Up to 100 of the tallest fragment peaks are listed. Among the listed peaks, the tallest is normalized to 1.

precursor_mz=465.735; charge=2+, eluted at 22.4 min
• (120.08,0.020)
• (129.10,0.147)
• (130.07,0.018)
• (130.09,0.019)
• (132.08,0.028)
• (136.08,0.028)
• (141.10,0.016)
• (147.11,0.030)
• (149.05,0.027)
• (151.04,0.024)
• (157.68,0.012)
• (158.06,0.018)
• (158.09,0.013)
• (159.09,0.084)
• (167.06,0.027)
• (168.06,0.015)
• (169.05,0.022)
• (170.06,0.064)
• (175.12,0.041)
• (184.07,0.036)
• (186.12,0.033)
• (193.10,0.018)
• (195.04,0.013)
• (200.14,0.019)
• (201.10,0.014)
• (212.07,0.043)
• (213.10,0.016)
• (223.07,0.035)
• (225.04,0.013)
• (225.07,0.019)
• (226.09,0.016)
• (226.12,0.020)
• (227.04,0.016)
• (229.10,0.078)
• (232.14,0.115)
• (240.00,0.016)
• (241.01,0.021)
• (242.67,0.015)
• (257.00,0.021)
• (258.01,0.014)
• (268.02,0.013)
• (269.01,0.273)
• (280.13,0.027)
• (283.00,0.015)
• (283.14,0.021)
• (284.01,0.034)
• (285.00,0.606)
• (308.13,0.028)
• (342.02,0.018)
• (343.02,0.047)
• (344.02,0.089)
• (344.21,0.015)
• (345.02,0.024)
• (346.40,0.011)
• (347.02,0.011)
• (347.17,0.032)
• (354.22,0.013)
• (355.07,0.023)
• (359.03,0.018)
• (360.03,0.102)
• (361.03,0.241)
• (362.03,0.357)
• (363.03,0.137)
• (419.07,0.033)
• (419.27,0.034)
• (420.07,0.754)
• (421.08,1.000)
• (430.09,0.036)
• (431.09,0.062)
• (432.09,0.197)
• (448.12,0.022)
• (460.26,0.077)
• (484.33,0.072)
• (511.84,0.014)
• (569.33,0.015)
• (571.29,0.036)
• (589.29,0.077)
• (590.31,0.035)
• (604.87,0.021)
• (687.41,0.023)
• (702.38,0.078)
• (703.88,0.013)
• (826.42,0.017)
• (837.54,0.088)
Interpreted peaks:
  158.09 y1-NH3
  175.12 y1
  201.10 a2
  212.07 b2-NH3
  229.10 b2
  232.14 y2
  347.17 y3
  460.26 y4
  571.29 y5-H2O
  589.29 y5
  702.38 y6
Interpretation: NNLELDGR
How sure: 90%
Calculated mass: 929.4567 Da | Bonds covered: 6 of 7 | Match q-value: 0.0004 | Residues whose order the peaks leave open: none

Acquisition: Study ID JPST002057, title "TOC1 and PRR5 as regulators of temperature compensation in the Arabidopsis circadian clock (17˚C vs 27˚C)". The sample is from Arabidopsis thaliana. The digestion used trypsin. Recorded with HCD fragmentation (instrument: Orbitrap Exploris 480).